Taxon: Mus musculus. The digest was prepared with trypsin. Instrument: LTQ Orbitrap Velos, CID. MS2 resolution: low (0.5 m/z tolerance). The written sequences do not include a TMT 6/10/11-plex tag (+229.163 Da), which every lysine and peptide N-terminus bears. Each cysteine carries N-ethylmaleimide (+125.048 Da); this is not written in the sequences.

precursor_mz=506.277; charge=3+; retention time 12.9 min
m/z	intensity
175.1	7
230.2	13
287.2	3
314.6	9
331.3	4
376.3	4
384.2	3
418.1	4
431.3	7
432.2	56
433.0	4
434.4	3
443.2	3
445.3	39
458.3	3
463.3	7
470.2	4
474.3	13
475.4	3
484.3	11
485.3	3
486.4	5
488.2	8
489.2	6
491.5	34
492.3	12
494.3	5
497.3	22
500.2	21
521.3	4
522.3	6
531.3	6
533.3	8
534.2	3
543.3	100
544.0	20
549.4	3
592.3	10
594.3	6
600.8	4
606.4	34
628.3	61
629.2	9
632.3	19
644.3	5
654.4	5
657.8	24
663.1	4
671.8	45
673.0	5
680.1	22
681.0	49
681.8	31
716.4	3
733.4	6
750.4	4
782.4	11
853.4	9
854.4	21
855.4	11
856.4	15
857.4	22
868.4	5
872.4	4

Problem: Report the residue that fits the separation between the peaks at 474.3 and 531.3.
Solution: Peak-to-peak difference 57.0; matches glycine (G), residue mass 57.0.

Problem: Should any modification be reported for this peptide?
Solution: Modifications to report: none.

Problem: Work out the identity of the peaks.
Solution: y1 = 175.1, y4 = 474.3, y5 = 531.3, y6 = 628.3, y6^2+ = 314.6, y8^2+ = 443.2, y10^2+ = 543.3, y11^2+ = 600.8, b2 = 432.2, b3 = 533.3, b4 = 632.3, b5 = 733.4, b6^2+ = 445.3, b8^2+ = 522.3, b10^2+ = 606.4, b11^2+ = 671.8, precursor-H2O^3+ = 500.2, y4 M+1 = 475.4, b3 M+1 = 534.2, y6 M+1 = 629.2

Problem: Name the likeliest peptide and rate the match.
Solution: SDTVTRPGPAMR [99%]

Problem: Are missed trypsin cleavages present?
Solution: No, none.

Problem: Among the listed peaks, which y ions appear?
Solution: y1, y4, y5, y6, y8, y10 and y11.

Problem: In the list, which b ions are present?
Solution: b2, b3, b4, b5, b6, b8, b10 and b11.